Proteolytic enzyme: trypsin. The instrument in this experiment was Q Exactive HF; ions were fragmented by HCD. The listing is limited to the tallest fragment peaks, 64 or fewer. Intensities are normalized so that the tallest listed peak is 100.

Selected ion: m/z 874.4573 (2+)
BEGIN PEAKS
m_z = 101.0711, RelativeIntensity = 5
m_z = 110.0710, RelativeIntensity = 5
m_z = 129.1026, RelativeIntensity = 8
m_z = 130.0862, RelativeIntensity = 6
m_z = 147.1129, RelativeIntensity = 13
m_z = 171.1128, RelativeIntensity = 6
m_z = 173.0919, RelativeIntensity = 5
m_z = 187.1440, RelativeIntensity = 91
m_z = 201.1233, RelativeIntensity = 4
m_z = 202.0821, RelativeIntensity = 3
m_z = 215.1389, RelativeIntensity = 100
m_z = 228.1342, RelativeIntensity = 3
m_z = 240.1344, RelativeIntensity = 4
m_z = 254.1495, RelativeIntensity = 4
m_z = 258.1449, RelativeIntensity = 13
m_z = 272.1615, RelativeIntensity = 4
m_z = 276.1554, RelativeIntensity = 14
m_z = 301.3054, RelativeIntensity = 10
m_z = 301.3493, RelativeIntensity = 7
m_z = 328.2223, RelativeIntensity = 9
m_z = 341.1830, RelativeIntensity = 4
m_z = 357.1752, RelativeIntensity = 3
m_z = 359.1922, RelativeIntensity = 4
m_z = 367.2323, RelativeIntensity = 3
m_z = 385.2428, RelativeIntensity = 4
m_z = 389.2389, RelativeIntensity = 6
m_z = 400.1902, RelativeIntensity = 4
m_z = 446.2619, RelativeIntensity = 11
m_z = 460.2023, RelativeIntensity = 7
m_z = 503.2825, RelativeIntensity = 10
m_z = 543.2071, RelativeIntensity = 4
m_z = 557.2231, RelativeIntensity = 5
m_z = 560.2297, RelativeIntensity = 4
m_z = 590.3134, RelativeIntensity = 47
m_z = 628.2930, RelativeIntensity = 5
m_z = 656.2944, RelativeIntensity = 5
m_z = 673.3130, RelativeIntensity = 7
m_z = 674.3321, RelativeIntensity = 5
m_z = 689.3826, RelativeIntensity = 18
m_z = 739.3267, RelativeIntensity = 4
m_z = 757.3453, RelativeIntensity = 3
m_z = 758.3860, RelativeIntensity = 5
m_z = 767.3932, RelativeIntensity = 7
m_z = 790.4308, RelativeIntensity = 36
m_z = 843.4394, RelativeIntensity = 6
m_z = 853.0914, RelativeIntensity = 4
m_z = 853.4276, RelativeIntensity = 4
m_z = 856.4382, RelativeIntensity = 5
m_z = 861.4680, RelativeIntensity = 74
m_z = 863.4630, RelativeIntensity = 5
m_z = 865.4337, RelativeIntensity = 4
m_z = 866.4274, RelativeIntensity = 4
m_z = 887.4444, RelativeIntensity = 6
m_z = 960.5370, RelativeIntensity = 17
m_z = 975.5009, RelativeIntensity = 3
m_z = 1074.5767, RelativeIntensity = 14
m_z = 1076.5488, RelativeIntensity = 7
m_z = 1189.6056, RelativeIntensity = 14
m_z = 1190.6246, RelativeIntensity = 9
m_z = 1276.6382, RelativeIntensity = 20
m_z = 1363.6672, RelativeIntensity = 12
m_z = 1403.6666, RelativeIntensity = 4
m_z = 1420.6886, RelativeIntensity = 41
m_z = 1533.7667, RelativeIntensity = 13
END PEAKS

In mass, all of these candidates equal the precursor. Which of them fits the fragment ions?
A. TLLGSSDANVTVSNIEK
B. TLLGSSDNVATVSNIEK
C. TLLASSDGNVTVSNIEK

B; TLLGSSDNVATVSNIEK. Ion matches (b and y): 18 for A, 21 for B and 12 for C.

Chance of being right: 0.99
Peak assignments: y1-H2O at 129.1026, y1-NH3 at 130.0862, y1 at 147.1129, internal LG at 171.1128, internal AT at 173.0919, a2 at 187.1440, internal TV at 201.1233, internal SN at 202.0821, b2 at 215.1389, internal NI at 228.1342, internal VAT-H2O at 254.1495, y2-H2O at 258.1449, internal VAT at 272.1615, y2 at 276.1554, b3 at 328.2223, internal NIE at 357.1752, internal ATVS at 359.1922, b4-H2O at 367.2323, b4 at 385.2428, y3 at 389.2389, y4 at 503.2825, y5 at 590.3134, b7 at 674.3321, y6 at 689.3826, y15-H2O(2+) at 758.3860, y15(2+) at 767.3932, y7 at 790.4308, y8 at 861.4680, b9 at 887.4444, y9 at 960.5370, y10 at 1074.5767, y11 at 1189.6056, y12 at 1276.6382, y13 at 1363.6672, y14-NH3 at 1403.6666, y14 at 1420.6886, y15 at 1533.7667